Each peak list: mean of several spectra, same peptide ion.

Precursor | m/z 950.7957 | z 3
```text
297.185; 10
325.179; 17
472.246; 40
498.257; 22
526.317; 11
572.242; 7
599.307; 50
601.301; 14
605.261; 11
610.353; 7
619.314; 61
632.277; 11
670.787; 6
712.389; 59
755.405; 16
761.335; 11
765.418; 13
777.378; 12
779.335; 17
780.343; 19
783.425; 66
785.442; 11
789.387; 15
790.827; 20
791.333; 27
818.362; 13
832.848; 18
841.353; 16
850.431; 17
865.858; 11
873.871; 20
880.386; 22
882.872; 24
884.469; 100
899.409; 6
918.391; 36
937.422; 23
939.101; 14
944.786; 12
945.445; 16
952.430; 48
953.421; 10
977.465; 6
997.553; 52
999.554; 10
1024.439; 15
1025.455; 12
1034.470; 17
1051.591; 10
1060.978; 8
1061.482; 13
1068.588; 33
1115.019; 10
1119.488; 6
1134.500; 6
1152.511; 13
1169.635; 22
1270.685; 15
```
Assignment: PAGVFFC[+57.0215]TGSQGGGQETTALTAITQLTH
Estimated probability: 99%
Mods: carbamidomethylation on C7
Elemental formula: C123H192N34O42S
Monoisotopic mass: 2849.3654 Da
Explained intensity: 59%
Order taken from the database: P1-V4, G12-E16, Q25-H28
Annotation:
* 297.185 = a4
* 325.179 = b4
* 472.246 = b5
* 498.257 = y4
* 599.307 = y5
* 601.301 = b6-H2O
* 619.314 = b6
* 712.389 = y6
* 761.335 = b7-H2O
* 765.418 = y7-H2O
* 779.335 = b7
* 783.425 = y7
* 880.386 = b8
* 884.469 = y8
* 937.422 = b9
* 944.786 = p-H2O+++
* 977.465 = y20-NH3++
* 997.553 = y9
* 1024.439 = b10
* 1025.455 = b10 13C
* 1068.588 = y10
* 1134.500 = b11-H2O
* 1152.511 = b11
* 1169.635 = y11
* 1270.685 = y12

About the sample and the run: Sampled organism(s): Zea mays. The method of fragmentation was CID.